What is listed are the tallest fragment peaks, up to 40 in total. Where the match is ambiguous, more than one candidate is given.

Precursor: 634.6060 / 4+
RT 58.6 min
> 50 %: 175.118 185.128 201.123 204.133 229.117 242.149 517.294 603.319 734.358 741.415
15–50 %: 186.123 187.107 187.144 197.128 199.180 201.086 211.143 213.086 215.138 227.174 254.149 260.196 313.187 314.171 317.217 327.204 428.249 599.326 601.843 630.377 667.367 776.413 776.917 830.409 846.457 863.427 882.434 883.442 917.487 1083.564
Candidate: VETGVIKPGIHAMFAPSGIIAE[+57.0215]IK [doubtful]; VETGVIKPGIHAMFAPSGIIAEIK[+57.0215] [doubtful]
The fragments leave the site open.
Peak assignments, assuming the first: 201.123 (a2), 229.117 (b2), 260.196 (y2), 428.249 (y3-H2O), 517.294 (y4), 601.843 (b12 2+), 630.377 (y5), 667.367 (b13 2+), 776.413 (b15 2+), 776.917 (b15 2+ 13C)

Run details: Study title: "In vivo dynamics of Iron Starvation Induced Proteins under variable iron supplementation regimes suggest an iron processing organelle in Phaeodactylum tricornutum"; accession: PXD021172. The sample material stems from Phaeodactylum tricornutum. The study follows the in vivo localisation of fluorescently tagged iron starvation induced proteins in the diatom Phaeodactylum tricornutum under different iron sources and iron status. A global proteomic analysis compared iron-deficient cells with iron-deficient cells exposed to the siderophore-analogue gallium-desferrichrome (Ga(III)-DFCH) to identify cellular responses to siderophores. Conditions of this sample: material: cells. The digesting enzyme was trypsin. The instrument used was Q Exactive Plus.